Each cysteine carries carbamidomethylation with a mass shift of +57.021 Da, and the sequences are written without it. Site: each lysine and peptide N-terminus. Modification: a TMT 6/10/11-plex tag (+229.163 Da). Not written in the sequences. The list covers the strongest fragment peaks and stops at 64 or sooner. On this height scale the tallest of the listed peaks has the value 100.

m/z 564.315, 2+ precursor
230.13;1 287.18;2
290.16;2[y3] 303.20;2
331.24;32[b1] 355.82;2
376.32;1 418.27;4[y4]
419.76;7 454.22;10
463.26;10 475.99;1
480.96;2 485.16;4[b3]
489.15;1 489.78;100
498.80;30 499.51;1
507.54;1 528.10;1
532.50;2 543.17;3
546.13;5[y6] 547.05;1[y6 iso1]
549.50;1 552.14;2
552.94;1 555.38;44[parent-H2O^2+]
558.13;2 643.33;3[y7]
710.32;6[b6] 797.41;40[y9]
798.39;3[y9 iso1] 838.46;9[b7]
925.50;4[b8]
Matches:
* TPGPGAQSAL, almost certain, 99%
Backbone bonds with an ion: 6 of 9; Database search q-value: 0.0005; Observed mass: 1126.615 Da; Cleavage: one end was not made by the enzyme

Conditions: The sample material stems from Rattus norvegicus. Proteins were digested with trypsin. For these measurements the instrument was Orbitrap Fusion Lumos and fragmentation was done by CID. MS2 resolution: low (0.5 m/z tolerance).